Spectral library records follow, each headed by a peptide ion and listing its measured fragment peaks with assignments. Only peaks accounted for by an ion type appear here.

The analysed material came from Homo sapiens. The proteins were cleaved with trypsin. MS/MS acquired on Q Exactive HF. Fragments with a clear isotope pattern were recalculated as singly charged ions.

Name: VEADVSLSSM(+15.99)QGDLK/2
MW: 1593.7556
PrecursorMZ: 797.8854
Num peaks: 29
147.113 7 y1
169.097 6 int(VS-18)
187.107 10 int(VS)
201.123 77 a2
229.118 100 b2
260.197 16 y2
286.141 7 int(ADV)
298.104 13 int(EAD-18)
300.156 11 b3
316.114 23 int(EAD)
373.173 6 int(ADVS)
387.187 14 a4
397.171 7 b4-18
415.182 47 b4
432.245 18 y4
543.275 6 y5-17
560.309 12 y5
707.334 14 y6
730.367 16 y7-64
794.367 18 y7
817.406 39 y8-64
881.409 37 y8
930.482 28 y9-64
994.480 18 y9
1017.518 71 y10-64
1081.520 55 y10
1180.587 10 y11
1231.620 7 y12-64
1295.602 13 y12
Confidence: confident

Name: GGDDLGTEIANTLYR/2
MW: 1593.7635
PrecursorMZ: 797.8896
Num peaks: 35
158.093 4 y1-17
159.078 2 int(GT)
171.113 2 int(LG)
173.056 3 int(GD)
175.119 13 y1
201.123 9 int(DL-28)
216.099 3 int(NT)
229.119 5 int(DL)
230.077 17 b3
231.061 4 int(DD)
286.138 2 int(DLG)
287.136 2 int(ANT)
288.083 4 int(GDD)
321.157 3 y2-17
327.093 4 b4-18
338.181 7 y2
345.103 27 b4
430.191 14 a5
440.176 3 b5-18
451.264 4 y3
458.185 6 b5
497.196 3 b6-18
552.314 7 y4
598.243 2 b7-18
649.328 2 y5-17
666.356 12 y5
727.284 4 b8-18
737.393 43 y6
850.475 37 y7
961.501 4 y8-18
979.520 32 y8
1080.563 28 y9
1119.578 21 y10-18
1137.588 100 y10
1250.666 8 y11
Confidence: confident

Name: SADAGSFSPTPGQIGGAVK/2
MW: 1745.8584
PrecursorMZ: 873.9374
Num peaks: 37
147.112 11 y1
159.076 10 b2
187.071 8 int(AD)
216.097 6 int(AGS)
235.107 6 int(SF)
244.093 14 int(DAG)
246.181 5 y2
274.101 25 b3
283.139 14 int(PGQ)
299.173 4 int(GQI)
304.127 5 int(SFS-18)
322.140 3 int(SFS)
327.129 5 b4-18
331.123 8 int(DAGS)
345.141 5 b4
374.238 5 y4
384.151 8 b5-18
396.225 6 int(PGQI)
402.160 9 b5
431.260 26 y5
471.180 10 b6-18
489.192 5 b6
544.346 12 y6
594.321 4 int(PTPGQI)
618.250 5 b7-18
664.345 4 y14-18^2
672.392 4 y7
723.296 5 b8
729.420 4 y8
826.478 100 y9
927.511 9 y10
1006.564 9 y11-18
1024.577 99 y11
1111.606 54 y12
1258.679 15 y13
1345.688 7 y14
1402.710 7 y15
Confidence: confident